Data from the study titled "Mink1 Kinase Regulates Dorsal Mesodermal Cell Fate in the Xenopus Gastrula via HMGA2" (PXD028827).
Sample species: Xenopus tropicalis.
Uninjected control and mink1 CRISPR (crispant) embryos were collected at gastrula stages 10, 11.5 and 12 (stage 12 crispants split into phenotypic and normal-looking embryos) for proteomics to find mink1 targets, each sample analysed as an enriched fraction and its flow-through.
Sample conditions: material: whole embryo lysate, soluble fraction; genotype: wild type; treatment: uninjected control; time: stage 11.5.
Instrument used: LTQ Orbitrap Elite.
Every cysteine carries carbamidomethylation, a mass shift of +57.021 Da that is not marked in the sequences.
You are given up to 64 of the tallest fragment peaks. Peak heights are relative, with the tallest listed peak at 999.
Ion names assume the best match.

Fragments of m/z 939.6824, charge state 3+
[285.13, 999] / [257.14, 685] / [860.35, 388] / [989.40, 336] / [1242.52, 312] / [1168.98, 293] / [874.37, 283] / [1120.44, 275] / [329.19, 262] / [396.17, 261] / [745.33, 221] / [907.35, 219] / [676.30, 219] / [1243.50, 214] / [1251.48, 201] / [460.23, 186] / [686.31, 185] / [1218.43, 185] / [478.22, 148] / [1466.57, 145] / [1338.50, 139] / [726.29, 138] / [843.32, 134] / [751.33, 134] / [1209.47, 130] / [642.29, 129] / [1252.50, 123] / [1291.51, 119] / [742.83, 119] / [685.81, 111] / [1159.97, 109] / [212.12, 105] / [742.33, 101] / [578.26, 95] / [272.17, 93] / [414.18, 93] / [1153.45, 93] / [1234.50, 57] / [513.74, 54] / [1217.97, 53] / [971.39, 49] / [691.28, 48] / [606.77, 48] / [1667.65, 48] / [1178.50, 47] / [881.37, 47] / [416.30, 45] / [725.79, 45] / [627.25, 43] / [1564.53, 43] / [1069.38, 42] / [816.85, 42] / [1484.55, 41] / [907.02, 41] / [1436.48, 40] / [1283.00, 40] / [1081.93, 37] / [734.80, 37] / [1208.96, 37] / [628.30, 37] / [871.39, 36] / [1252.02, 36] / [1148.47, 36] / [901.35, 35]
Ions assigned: 272.17 y2 +PR | 329.19 y3 +G | 460.23 y4 +M | 676.30 y6 +SE | 843.32 y7 +S(+79.97) | 1218.43 y10 +MED | 1436.48 y12 +SM | 1564.53 y14 +GA | 285.13 b2 +HF | 414.18 b3 +E | 627.25 b11^2 | 691.28 b13^2 +GA | 734.80 b14^2 +S | 745.33 y7-H3PO4 | 860.35 y8-H3PO4 | 989.40 y9-H3PO4 | 1069.38 y9-H2O | 1120.44 y10-H3PO4 | 1251.48 y11-H3PO4 | 1338.50 y12-H3PO4 | 1466.57 y14-H3PO4 | 1153.45 y22-H3PO4^2 | 1217.97 y23-H3PO4^2 | 1291.51 y24-H3PO4^2 | 396.17 b3-H2O | 478.22 b9-H3PO4^2 | 513.74 b10-H3PO4^2 | 578.26 b11-H3PO4^2 | 606.77 b12-H3PO4^2 | 642.29 b13-H3PO4^2 | 685.81 b14-H3PO4^2 | 725.79 b14-H2O^2 | 726.29 b14-NH3^2 | 751.33 b15-H3PO4^2 | 816.85 b16-H3PO4^2 | 881.37 b17-H3PO4^2 | 257.14 a2 | 907.02 parent-H3PO4^3 | 686.31 b14-H3PO4^2 M+1 | 1252.50 y11-H3PO4 M+1
Proposed peptide: HFESTGRAS(+79.97)AEGASMMEDS(+79.97)SEMGPR
Reliability: low, 45%
Close rivals: HFES(+79.97)TGRASAEGASMMEDS(+79.97)SEMGPR [very low, 35%]; HFEST(+79.97)GRASAEGASMMEDS(+79.97)SEMGPR [very low, 10%]
Too few site-determining ions to place the modification firmly.
Neutral mass: 2816.025 Da